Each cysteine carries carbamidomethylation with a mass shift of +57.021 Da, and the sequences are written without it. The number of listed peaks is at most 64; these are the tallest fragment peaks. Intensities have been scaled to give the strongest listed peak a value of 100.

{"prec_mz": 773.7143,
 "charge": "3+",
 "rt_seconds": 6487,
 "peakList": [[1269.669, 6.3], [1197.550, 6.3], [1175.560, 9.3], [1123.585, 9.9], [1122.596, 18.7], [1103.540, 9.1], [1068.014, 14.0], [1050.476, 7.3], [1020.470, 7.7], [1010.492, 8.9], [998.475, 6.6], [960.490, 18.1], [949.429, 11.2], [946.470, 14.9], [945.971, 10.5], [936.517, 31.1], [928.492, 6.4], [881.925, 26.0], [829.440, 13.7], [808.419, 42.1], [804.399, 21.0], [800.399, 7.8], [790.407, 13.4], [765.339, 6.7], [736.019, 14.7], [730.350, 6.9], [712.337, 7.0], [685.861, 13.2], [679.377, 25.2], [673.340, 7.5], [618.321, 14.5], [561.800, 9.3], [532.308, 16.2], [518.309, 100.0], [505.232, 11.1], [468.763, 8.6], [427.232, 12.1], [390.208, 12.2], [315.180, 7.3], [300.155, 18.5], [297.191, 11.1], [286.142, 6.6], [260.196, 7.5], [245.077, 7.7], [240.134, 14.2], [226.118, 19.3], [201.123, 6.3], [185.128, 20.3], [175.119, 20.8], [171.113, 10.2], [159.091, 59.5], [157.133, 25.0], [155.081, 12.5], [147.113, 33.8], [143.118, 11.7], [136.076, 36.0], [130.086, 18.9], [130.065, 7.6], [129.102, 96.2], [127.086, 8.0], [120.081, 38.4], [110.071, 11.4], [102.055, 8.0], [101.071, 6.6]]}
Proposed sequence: IADEKYNDTFWKEFGTNIK - very high
Chemical formula: C107H155N25O33; Matched intensity: 63%; Measured neutral mass: 2318.121 Da
Fragment assignments:
E immonium: 102.055
F immonium: 120.081
y1-H2O: 129.102
y1-NH3: 130.086
Y immonium: 136.076
y1: 147.113
a2: 157.133
W immonium: 159.091
b2: 185.128
internal DE: 245.077
y2: 260.196
b3: 300.155
internal WK: 315.180
y8(2+): 468.763
y5: 532.308
y9(2+): 561.800
y6: 679.377
y11(2+): 685.861
y17(3+): 712.337
y18(3+): 736.019
y7-H2O: 790.407
y13(2+): 800.399
y7: 808.419
y14(2+): 881.925
y8: 936.517
y15(2+): 945.971
y15(2+)+i: 946.470
b8: 949.429
y16(2+): 1010.492
b9: 1050.476
y17(2+): 1068.014
y18(2+): 1103.540
y9: 1122.596
b10: 1197.550
y10: 1269.669

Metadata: The sample was prepared from Mus musculus. The sample: genotype: wild type; material: kidney; extract: integral membrane fraction (carbonate-extracted); time: adult. Peptides were generated by digestion with trypsin.